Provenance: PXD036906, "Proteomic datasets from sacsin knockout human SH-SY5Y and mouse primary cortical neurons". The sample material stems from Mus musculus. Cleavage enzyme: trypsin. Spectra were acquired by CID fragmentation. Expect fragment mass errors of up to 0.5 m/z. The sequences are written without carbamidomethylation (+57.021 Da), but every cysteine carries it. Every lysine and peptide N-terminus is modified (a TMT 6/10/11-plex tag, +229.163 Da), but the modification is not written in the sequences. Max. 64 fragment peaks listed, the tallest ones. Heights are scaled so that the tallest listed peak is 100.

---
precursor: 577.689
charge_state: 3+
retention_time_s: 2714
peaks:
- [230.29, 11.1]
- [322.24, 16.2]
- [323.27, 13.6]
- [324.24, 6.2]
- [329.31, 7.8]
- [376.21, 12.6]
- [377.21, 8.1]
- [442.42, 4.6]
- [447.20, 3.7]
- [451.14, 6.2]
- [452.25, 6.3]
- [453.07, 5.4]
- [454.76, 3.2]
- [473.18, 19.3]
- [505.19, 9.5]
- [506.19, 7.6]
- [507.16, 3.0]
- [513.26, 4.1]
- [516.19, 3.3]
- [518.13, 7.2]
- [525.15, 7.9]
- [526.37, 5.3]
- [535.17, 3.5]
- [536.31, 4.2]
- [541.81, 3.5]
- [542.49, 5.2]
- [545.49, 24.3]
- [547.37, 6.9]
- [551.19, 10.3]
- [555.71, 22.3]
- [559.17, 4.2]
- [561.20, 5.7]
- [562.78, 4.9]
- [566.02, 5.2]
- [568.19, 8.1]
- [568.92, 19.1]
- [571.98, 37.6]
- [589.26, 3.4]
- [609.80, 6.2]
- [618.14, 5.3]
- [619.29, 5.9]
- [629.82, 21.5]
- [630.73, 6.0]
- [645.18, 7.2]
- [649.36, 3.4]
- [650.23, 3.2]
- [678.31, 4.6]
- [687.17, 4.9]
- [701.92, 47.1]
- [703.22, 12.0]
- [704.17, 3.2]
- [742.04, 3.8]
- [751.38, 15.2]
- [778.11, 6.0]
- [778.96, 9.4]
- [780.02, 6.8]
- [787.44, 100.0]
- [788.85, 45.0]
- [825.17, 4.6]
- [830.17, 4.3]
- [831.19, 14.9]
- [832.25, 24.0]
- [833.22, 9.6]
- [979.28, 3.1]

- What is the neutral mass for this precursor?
  Computed: 1730.045 Da. Method: (m/z − 1.00728) × 3.

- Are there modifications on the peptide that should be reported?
  No, there is none to report.

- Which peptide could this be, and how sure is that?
  VIANCNKPK, 0.99

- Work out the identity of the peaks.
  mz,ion
329.31,b1
376.21,y1
473.18,y2 or y4²⁺
513.26,b3
571.98,p-H2O³⁺
609.80,y6²⁺
629.82,b7²⁺
701.92,y8²⁺
787.44,b5

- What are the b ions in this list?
  b1, b3, b5 and b7.

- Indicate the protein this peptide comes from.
  Diacylglycerol lipase-beta (Daglb, Q91WC9), residues 515 to 523.